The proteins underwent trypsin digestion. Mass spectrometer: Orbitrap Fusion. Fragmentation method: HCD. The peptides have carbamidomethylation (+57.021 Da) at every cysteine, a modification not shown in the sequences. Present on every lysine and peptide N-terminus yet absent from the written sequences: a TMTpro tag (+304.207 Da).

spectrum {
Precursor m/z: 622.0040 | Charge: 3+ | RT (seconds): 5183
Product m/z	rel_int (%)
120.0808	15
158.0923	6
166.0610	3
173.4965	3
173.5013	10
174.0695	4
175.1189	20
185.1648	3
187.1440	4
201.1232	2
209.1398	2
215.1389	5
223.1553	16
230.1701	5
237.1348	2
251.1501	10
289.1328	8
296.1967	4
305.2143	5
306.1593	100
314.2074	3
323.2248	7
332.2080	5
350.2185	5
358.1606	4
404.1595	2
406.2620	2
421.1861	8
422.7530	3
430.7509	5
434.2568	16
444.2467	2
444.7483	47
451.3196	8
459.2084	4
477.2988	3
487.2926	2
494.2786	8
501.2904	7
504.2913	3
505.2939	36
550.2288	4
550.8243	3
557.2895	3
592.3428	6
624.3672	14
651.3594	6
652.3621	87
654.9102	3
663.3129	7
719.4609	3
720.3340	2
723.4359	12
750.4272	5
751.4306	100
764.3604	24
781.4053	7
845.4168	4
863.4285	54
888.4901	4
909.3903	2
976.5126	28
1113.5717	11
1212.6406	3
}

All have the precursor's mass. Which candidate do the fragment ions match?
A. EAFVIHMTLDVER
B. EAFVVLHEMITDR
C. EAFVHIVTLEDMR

C, i.e. EAFVHIVTLEDMR. Count the b and y ions that match: 10 for A, 10 for B and 19 for C.

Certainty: secure, 99%
Peak annotations: 120.0808 imm(F); 158.0923 y1-NH3; 175.1189 y1; 187.1440 int TL-CO; 201.1232 int VT; 209.1398 int VH-CO; 215.1389 int TL; 223.1553 int HI-CO; 237.1348 int VH; 251.1501 int HI; 289.1328 y2-NH3; 296.1967 int IVT-H2O; 305.2143 whole tag; 306.1593 y2; 314.2074 int IVT; 350.2185 int VHI; 358.1606 int LED; 404.1595 y3-NH3; 406.2620 a1; 421.1861 y3; 434.2568 b1; 444.7483 b5^2+; 459.2084 int TLED; 477.2988 a2; 501.2904 b6^2+; 505.2939 b2; 550.2288 y4; 550.8243 b7^2+; 557.2895 y9^2+; 592.3428 b8-H2O^2+; 624.3672 a3; 652.3621 b3; 663.3129 y5; 723.4359 a4; 751.4306 b4; 764.3604 y6; 845.4168 y7-H2O; 863.4285 y7; 888.4901 b5; 976.5126 y8; 1113.5717 y9; 1212.6406 y10